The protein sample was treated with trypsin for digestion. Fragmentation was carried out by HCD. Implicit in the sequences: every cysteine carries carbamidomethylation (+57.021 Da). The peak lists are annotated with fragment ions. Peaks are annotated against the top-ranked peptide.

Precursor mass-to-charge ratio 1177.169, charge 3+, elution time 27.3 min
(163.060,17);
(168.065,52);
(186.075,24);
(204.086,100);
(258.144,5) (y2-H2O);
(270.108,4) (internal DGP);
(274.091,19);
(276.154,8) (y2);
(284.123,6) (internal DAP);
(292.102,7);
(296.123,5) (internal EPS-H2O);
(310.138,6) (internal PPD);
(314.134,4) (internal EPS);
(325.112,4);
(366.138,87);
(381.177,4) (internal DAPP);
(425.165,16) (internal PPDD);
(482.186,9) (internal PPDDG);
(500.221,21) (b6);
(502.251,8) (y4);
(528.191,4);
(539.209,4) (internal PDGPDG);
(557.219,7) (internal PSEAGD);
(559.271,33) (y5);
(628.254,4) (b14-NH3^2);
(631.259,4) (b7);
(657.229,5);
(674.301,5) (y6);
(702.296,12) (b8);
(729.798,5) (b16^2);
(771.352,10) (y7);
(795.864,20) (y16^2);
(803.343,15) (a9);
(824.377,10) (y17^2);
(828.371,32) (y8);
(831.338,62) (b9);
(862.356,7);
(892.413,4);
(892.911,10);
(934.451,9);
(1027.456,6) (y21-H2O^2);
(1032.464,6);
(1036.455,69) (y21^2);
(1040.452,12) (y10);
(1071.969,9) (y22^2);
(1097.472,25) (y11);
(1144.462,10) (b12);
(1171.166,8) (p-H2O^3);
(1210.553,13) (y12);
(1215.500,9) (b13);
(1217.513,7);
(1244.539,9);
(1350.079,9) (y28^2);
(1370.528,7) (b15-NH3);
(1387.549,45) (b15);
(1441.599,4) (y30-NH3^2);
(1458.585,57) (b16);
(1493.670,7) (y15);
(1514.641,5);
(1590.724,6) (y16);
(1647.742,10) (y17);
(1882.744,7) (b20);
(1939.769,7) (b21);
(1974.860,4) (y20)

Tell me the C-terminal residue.
It is lysine (K).

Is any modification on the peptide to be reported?
Negative.

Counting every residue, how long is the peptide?
Its length is 37 residues.

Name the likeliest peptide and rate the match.
RGGGGDMAEPSEAGDAPPDDGPPGELGPDGPDGPEEK
Probability correct: 0.99
Could also be: -

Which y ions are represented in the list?
y2, y4, y5, y6, y7, y8, y10, y11, y12, y15, y16, y17, y20, y21, y22 and y28.

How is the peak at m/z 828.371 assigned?
The m/z 828.371 peak is y8, meaning the last 8 residues (GPDGPEEK), charge 1+.

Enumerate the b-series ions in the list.
b6, b7, b8, b9, b12, b13, b15, b16, b20 and b21.

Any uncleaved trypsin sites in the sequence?
The sequence shows 1: after R1.